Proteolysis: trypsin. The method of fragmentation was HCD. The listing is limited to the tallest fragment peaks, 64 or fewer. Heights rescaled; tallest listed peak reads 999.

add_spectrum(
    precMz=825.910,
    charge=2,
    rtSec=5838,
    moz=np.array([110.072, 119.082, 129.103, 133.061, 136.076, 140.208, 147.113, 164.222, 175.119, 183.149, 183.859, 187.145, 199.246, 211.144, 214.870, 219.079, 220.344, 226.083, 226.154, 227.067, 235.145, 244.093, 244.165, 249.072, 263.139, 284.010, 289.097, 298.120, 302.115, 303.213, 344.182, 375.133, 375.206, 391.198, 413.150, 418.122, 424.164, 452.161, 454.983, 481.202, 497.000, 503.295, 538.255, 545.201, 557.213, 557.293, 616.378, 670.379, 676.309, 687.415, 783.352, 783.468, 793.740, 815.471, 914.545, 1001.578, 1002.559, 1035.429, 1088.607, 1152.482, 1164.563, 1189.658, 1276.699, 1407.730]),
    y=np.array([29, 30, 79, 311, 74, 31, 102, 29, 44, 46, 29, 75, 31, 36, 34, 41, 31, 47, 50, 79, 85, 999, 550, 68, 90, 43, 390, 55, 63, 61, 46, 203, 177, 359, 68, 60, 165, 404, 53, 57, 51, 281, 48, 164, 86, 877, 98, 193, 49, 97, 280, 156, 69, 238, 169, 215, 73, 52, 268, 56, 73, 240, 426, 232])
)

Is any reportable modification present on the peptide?
The answer is no.

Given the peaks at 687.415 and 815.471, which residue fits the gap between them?
The residue matching the gap of 128.056 is glutamine (Q), residue mass 128.059.

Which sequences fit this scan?
DQMSTSSVQALAERK [0.99]

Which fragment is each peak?
129.103 [y1-H2O], 147.113 [y1], 219.079 [MS internal], 226.083 [b2-H2O], 227.067 [b2-NH3], 244.093 [b2], 303.213 [y2], 375.133 [b3], 503.295 [y4], 545.201 [b5-H2O], 616.378 [y5], 687.415 [y6], 815.471 [y7], 914.545 [y8], 1001.578 [y9], 1088.607 [y10], 1189.658 [y11], 1276.699 [y12], 1407.730 [y13]

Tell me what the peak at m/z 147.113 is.
The annotation at m/z 147.113 is y1, which stands for the last residue (K), charge 1+.